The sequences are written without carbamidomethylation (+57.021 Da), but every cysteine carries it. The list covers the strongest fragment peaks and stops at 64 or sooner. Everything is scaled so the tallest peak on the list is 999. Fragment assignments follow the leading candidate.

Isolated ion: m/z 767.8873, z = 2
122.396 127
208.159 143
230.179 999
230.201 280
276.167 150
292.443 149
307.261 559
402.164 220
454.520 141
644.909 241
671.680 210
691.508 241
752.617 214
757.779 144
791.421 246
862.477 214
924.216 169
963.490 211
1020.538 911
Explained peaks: 1020.538 = y10, 791.421 = y7, 402.164 = b4, 862.477 = y8
First choice: ATNDLGTAETTATLR, 90%
Molecular formula: C62H107N19O26
Explained intensity: 29%
Bond coverage: 4 of 14
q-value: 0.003
Observed mass: 1533.760 Da

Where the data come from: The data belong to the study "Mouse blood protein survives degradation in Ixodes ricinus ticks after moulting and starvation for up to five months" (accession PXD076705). Sampled organism(s): Ixodes ricinus. Sample details: material: whole tick protein extract (pooled ticks). Protein digestion was performed with trypsin. Acquisition: HCD on Q Exactive HF.